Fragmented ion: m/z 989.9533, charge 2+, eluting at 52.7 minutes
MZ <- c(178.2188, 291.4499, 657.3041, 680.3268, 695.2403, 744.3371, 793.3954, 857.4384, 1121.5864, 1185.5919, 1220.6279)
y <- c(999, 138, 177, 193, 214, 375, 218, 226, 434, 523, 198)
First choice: STDDFEVSQILSTDM(+15.99)FK, probable
Modifications: oxidation on M15
Molecular formula: C85H131N19O33S
Calculated mass: 1977.8877 Da
From protein: Large ribosomal subunit protein uL3c (rpl3, M9PRT1)
Protein positions: 87-103
Interpreted peaks: 657.3041: y5; 680.3268: y6-CH4SO; 695.2403: b6; 744.3371: y6; 1121.5864: y10-CH4SO; 1185.5919: y10

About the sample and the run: The sample material stems from Pyropia haitanensis. Conditions of this sample: material: thalli; treatment: hydrated (control). enzyme=trypsin. How were the spectra acquired? On Orbitrap Fusion Lumos, using HCD.